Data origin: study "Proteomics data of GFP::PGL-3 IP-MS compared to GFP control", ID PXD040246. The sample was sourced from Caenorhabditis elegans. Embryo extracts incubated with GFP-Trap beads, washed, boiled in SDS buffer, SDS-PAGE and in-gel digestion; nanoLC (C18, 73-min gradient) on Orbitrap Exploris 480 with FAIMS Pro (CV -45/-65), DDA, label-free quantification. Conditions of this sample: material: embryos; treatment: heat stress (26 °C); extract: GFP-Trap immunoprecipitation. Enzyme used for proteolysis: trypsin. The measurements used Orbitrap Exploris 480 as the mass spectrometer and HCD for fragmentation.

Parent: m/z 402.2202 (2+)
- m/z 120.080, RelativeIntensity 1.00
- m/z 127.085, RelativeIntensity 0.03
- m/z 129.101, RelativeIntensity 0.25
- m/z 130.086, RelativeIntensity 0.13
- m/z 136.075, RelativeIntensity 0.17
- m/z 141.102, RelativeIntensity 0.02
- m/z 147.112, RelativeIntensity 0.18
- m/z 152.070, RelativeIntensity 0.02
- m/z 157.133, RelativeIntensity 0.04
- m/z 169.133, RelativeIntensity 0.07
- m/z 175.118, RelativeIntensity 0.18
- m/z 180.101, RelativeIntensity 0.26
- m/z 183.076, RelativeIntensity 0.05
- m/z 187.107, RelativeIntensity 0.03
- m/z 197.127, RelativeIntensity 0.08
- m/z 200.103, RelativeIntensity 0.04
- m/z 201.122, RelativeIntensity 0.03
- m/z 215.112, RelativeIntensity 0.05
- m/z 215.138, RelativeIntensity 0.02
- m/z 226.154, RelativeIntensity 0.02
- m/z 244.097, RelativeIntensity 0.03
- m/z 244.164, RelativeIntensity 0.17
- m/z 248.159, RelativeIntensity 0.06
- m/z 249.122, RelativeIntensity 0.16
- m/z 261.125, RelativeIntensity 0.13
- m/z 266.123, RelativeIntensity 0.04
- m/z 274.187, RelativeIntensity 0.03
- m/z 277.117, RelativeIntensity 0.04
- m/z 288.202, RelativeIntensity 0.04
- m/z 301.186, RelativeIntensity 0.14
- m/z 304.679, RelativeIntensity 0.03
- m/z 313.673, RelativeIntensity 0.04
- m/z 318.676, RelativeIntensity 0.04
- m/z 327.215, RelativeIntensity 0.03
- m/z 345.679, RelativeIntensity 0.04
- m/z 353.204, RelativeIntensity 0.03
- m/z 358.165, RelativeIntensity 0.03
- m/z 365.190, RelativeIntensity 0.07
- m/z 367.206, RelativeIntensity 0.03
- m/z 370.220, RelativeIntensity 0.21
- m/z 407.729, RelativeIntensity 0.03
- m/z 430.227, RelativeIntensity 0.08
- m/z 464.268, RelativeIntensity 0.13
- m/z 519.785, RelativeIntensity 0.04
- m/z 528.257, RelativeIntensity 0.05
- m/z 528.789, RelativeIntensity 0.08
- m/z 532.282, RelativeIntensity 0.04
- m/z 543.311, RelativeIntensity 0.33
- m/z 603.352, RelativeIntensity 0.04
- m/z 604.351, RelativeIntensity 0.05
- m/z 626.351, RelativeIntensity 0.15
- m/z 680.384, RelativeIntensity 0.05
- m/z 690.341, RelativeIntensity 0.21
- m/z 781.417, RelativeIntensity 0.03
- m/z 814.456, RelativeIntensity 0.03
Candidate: LM[+15.9949]IEGPK, probability 99%
PTMs: oxidation on M2
Elemental formula: C35H62N8O11S
Precursor error: -0.0 ppm
Intensity explained: 39%
Cleavages seen: 6 of 6
Protein's organism: Caenorhabditis elegans
Precursor neutral mass: 802.426 Da
Fragment ions:
- 129.101: y1-18
- 130.086: y1-17
- 147.112: y1
- 197.127: b2-64
- 226.154: y2-18
- 244.164: y2
- 261.125: b2
- 301.186: y3
- 345.679: y6^2+
- 370.220: precursor-64^2+
- 430.227: y4
- 543.311: y5
- 626.351: y6-64
- 690.341: y6